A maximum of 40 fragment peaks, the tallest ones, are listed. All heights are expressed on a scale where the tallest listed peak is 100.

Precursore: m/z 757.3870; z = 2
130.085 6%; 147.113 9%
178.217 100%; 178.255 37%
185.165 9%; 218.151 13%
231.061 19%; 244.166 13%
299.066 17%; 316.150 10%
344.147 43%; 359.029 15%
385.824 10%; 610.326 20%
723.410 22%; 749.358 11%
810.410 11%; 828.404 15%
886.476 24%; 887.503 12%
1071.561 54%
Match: DDLVGQYIGHTAPK
Match confidence: 99%
PTMs: none; Calculated mass: 1512.7573 Da; Precursor error: +1.4 ppm; Share of listed intensity explained: 47%; Backbone bonds with an ion: 8 of 13; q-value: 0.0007
Ions assigned:
130.085 6% "y1-NH3+"; 147.113 9% "y1+"
178.217 100% "?"; 178.255 37% "?"
185.165 9% "?"; 218.151 13% "?"
231.061 19% "b2+"; 244.166 13% "y2+"
299.066 17% "?"; 316.150 10% "a3+"
344.147 43% "b3+"; 359.029 15% "?"
385.824 10% "?"; 610.326 20% "y6+"
723.410 22% "y7+"; 749.358 11% "?"
810.410 11% "?"; 828.404 15% "?"
886.476 24% "y8+"; 887.503 12% "?"
1071.561 54% "y10+"

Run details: The sample was sourced from Pyropia haitanensis. Conditions of this sample: material: thalli; treatment: desiccation to 5% relative water content. The peptides come from proteins digested with trypsin. The fragmentation method was HCD, and the measurements were made on Orbitrap Fusion Lumos.